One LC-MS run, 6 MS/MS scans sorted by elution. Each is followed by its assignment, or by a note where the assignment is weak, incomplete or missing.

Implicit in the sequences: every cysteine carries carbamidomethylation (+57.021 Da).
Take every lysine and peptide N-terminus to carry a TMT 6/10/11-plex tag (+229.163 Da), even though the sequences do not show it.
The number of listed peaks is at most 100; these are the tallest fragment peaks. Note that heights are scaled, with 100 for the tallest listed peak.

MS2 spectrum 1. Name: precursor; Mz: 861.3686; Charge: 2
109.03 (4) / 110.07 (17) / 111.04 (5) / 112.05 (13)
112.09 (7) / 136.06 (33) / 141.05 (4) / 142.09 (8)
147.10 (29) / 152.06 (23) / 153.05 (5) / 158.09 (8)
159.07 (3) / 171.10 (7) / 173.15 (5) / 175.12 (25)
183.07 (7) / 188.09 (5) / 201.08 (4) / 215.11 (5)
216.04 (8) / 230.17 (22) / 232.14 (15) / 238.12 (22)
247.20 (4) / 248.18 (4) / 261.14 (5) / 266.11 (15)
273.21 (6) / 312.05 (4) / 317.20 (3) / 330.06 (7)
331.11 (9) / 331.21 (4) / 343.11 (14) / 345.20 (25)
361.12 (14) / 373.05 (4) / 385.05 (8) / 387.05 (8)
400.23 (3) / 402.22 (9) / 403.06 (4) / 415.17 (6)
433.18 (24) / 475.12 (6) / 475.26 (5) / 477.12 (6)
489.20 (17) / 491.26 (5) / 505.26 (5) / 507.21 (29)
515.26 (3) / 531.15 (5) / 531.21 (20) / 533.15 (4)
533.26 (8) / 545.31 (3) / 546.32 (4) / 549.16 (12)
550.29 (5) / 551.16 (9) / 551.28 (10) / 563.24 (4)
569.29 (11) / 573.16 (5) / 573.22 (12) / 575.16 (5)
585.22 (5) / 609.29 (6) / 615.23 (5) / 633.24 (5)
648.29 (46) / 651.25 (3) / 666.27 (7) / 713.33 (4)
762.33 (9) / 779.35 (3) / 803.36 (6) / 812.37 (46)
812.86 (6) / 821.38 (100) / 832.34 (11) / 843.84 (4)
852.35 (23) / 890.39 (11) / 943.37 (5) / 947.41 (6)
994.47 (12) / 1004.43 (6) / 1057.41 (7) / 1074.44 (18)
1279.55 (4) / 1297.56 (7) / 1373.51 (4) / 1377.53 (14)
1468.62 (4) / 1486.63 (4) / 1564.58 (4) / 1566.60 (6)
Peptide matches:
1) DGMDNQGGY[+79.9663]GSVGR: 99%
Organism: Homo sapiens
Annotated peaks: Imm-R-17 at 112.09 | y1-17 at 158.09 | y1 at 175.12 | y2-17 at 215.11 | Imm-Y(ph) at 216.04 | whole tag at 230.17 | y2 at 232.14 | a1 at 317.20 | y3 at 331.21 | b1 at 345.20 | internal-MDN at 361.12 | y4-18 at 400.23 | b2 at 402.22 | y5 at 475.26 | a3 at 505.26 | b3 at 533.26 | b4 at 648.29 | b5 at 762.33 | precursor-98^2+ at 812.37 | y8 at 832.34 | precursor-18^2+ at 852.35 | b6 at 890.39 | y9-17 at 943.37 | b7 at 947.41 | b8 at 1004.43 | y10-17 at 1057.41 | y10 at 1074.44 | b11-18 at 1373.51 | y13 at 1377.53

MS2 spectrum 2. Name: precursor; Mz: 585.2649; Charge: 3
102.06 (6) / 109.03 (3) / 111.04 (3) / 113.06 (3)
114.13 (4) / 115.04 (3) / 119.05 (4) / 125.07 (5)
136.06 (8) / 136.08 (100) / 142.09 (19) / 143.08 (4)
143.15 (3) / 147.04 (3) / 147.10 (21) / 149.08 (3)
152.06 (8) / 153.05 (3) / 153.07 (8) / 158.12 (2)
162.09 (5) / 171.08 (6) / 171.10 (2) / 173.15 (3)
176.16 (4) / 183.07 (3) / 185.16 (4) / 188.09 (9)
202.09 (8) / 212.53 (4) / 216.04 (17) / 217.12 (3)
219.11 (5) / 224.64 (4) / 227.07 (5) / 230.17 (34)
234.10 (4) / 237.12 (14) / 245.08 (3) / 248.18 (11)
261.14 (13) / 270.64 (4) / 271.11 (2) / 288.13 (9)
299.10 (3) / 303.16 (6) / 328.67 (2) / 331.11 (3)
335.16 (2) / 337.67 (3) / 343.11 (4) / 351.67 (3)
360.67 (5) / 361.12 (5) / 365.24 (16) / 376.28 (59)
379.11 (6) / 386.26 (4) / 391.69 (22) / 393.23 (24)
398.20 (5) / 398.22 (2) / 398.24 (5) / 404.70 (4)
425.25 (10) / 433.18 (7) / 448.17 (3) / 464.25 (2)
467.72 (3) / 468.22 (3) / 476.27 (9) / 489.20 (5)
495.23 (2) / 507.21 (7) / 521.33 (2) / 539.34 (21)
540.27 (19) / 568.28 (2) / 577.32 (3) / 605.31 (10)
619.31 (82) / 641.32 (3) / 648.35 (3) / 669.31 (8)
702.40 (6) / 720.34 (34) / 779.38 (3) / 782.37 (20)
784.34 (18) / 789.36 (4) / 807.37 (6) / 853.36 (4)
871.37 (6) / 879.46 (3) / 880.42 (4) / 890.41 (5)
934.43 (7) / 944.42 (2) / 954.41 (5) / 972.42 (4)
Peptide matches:
1) YM[+15.9949]EDSTYY[+79.9663]K: 55%
2) YM[+15.9949]EDSTY[+79.9663]YK: 40%
The doubt is over which residue is modified.
Organism: Homo sapiens
Annotated peaks (first sequence): Imm-E at 102.06 | Imm-Y at 136.08 | Imm-Y(ph) at 216.04 | internal-ED-18 at 227.07 | whole tag at 230.17 | internal-ED at 245.08 | a1 at 365.24 | y1 at 376.28 | y3^2+ at 391.69 | b1 at 393.23 | b2-64 at 476.27 | b2 at 540.27 | b3-64 at 605.31 | y2 at 619.31 | a3 at 641.32 | b3 at 669.31 | b4-64 at 720.34 | y3 at 782.37 | b4 at 784.34 | b5-64 at 807.37 | b5-18 at 853.36 | b5 at 871.37 | a6 at 944.42 | b6-18 at 954.41 | b6 at 972.42

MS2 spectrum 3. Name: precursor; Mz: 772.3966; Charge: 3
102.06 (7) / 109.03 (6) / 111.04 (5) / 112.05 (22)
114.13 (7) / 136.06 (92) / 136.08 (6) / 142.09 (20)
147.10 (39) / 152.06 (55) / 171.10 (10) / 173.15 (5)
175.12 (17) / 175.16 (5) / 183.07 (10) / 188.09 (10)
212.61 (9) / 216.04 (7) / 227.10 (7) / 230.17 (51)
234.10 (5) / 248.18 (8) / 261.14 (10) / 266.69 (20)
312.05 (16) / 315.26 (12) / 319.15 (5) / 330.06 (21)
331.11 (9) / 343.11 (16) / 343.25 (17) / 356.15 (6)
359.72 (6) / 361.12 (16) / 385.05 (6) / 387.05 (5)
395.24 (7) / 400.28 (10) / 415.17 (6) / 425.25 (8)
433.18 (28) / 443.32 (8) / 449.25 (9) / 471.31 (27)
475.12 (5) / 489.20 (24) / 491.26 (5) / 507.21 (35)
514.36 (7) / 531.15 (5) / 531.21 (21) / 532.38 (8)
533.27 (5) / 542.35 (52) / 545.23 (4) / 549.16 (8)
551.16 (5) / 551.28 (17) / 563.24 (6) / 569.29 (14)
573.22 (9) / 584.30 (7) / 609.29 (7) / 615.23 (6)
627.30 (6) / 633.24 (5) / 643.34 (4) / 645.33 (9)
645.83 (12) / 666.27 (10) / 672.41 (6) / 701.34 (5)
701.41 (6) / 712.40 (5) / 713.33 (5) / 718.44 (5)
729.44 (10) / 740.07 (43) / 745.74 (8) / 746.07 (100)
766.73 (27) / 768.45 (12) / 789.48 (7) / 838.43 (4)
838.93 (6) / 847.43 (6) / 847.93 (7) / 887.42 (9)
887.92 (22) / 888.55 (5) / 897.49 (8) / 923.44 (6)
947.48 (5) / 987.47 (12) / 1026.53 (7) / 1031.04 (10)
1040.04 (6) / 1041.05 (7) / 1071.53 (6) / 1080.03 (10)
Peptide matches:
1) LGAAPEEESAY[+79.9663]VAGEKR: 80%
2) LGAAPEEES[+79.9663]AYVAGEKR: 15%
The doubt is over which residue is modified.
Organism: Homo sapiens
Annotated peaks (first sequence): Imm-E at 102.06 | Imm-Y at 136.08 | y1 at 175.12 | Imm-Y(ph) at 216.04 | whole tag at 230.17 | y2^2+ at 266.69 | a1 at 315.26 | b1 at 343.25 | internal-PEE at 356.15 | y4^2+ at 359.72 | y5^2+ at 395.24 | b2 at 400.28 | a3 at 443.32 | b3 at 471.31 | a4 at 514.36 | internal-ESAY[+79.9663] at 531.15 | y2 at 532.38 | b4 at 542.35 | y9^2+ at 645.33 | y9^2+ isotope at 645.83 | y4-17 at 701.41 | y4 at 718.44 | precursor-17^3+ at 766.73 | b6 at 768.45 | y5 at 789.48 | y13^2+ at 887.42 | y6 at 888.55 | b7 at 897.49 | b8 at 1026.53

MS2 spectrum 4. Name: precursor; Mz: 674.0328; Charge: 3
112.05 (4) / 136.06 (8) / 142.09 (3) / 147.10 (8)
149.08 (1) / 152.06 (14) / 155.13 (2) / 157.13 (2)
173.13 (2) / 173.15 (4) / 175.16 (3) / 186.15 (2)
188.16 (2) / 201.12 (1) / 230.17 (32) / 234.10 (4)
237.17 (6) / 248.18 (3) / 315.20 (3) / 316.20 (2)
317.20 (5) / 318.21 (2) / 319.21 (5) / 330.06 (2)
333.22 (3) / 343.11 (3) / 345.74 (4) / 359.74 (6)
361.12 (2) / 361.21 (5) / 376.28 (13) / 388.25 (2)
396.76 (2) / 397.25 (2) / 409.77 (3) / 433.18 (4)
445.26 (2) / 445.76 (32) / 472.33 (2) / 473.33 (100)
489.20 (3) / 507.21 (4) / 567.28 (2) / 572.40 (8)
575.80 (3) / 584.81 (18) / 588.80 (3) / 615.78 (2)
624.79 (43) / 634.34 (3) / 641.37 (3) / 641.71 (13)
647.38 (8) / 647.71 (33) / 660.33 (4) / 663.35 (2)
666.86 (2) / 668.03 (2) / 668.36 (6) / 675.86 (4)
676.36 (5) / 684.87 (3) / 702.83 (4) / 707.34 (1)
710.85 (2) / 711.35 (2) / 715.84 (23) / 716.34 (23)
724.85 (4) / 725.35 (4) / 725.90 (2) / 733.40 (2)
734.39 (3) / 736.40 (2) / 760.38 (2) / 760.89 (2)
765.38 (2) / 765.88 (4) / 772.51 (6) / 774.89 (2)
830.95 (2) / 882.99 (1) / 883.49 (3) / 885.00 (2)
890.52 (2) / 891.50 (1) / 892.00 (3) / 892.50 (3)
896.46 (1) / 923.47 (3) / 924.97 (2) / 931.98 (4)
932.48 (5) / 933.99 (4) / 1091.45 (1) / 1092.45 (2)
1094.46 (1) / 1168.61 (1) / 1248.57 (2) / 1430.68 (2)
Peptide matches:
1) MKGDY[+79.9663]DVTVPK: 99%
Organism: Homo sapiens
Annotated peaks: internal-VT-28 at 173.13 | internal-VT at 201.12 | whole tag at 230.17 | y2^2+ at 237.17 | a1 at 333.22 | b2^2+ at 359.74 | b1 at 361.21 | y1 at 376.28 | b3^2+ at 388.25 | b4^2+ at 445.76 | y2 at 473.33 | b5^2+ at 567.28 | y3 at 572.40 | b6-18^2+ at 615.78 | b6^2+ at 624.79 | precursor-98^3+ at 641.37 | precursor-18^3+ at 668.03 | precursor-17^3+ at 668.36 | b8-18^2+ at 715.84 | b8-18^2+ isotope at 716.34 | b8^2+ at 724.85 | b8^2+ isotope at 725.35 | b9-18^2+ at 765.38 | y5 at 772.51 | b4 at 890.52 | b6 at 1248.57 | b8-18 at 1430.68

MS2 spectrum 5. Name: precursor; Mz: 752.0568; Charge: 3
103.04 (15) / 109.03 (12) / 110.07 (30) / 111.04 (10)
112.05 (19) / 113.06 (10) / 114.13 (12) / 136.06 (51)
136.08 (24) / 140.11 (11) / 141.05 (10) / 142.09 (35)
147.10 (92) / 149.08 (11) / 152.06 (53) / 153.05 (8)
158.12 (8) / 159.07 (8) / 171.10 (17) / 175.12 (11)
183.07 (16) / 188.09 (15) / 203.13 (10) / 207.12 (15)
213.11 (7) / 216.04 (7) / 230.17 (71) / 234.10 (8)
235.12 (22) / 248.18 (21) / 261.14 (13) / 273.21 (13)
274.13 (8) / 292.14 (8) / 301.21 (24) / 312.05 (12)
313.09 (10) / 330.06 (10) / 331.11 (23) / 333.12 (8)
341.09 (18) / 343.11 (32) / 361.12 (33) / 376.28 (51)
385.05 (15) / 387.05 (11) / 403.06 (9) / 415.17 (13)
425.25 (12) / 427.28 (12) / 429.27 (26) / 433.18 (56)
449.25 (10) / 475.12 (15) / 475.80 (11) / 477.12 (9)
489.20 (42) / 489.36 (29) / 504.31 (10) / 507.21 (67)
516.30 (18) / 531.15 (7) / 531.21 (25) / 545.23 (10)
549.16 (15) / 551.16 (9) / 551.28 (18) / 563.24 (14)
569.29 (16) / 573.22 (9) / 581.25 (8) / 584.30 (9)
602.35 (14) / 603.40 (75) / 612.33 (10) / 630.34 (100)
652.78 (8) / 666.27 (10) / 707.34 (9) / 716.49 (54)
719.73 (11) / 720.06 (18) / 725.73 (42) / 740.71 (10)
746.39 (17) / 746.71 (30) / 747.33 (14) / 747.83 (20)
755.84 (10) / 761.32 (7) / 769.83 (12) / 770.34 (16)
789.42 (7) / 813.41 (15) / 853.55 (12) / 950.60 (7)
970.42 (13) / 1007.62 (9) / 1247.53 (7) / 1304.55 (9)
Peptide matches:
1) AQSNPY[+79.9663]YNGPHLNLK: 95%
Organism: Homo sapiens
Annotated peaks: Imm-H at 110.07 | Imm-Y at 136.08 | Imm-Y(ph) at 216.04 | whole tag at 230.17 | a1 at 273.21 | internal-GPH at 292.14 | b1 at 301.21 | y1 at 376.28 | y5^2+ at 427.28 | b2 at 429.27 | y6^2+ at 475.80 | y2 at 489.36 | y7^2+ at 504.31 | b3 at 516.30 | a4 at 602.35 | y3 at 603.40 | b4-18 at 612.33 | b4 at 630.34 | y4 at 716.49 | b11-17^2+ at 761.32 | b11^2+ at 769.83 | b11^2+ isotope at 770.34 | y5 at 853.55 | y6 at 950.60 | b6 at 970.42 | y7 at 1007.62 | b8 at 1247.53 | b9 at 1304.55

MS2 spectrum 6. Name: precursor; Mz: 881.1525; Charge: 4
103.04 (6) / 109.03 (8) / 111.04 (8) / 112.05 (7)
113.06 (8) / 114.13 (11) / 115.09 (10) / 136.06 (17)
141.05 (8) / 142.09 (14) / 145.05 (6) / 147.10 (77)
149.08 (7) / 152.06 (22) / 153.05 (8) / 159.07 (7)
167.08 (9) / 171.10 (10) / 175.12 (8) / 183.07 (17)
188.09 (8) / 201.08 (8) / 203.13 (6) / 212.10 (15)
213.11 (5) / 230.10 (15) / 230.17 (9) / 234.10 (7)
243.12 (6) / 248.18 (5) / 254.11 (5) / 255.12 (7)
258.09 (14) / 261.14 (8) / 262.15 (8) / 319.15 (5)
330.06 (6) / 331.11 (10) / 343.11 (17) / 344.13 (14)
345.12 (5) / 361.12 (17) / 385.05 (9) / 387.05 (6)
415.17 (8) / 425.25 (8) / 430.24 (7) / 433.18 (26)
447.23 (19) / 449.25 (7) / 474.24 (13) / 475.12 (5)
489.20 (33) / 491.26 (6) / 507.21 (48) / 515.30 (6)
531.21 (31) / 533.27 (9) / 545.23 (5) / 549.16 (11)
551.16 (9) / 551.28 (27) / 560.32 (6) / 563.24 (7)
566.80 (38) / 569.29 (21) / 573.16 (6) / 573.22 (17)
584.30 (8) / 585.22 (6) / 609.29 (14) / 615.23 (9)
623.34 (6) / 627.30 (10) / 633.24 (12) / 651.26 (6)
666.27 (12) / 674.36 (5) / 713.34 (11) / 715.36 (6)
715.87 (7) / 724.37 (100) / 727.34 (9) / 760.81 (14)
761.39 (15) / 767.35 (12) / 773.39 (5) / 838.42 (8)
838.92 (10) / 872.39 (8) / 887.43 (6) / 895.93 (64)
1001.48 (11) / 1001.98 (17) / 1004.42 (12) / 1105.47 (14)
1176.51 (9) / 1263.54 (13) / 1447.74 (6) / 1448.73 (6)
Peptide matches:
1) EDGKEDISDPMDPNPCSATY[+79.9663]SNLGQSR: 99%
Organism: Homo sapiens
Annotated peaks: y1 at 175.12 | whole tag at 230.17 | y2 at 262.15 | internal-DPM at 344.13 | internal-PCS at 345.12 | y4 at 447.23 | b2 at 474.24 | y5 at 560.32 | b6^2+ at 566.80 | b7^2+ at 623.34 | y6 at 674.36 | b9-18^2+ at 715.36 | b9-18^2+ isotope at 715.87 | b9^2+ at 724.37 | y13^2+ at 760.81 | y7 at 761.39 | b11^2+ at 838.42 | b11^2+ isotope at 838.92 | b12^2+ at 895.93 | b14^2+ at 1001.48 | b14^2+ isotope at 1001.98 | y8 at 1004.42 | y9 at 1105.47 | y10 at 1176.51 | y11 at 1263.54 | b9 at 1447.74 | b9 isotope at 1448.73

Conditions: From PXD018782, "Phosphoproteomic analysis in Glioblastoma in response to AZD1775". Material from Homo sapiens was analysed. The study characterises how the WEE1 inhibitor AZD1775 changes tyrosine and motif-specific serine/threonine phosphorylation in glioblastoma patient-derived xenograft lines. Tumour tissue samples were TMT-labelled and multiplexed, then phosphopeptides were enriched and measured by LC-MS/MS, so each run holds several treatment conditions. Sample details: strain: patient-derived xenograft line GBM22; material: glioblastoma xenograft tumour tissue; health: glioblastoma; method: TMT10plex labelling. The proteins underwent trypsin digestion. Which fragmentation method? HCD.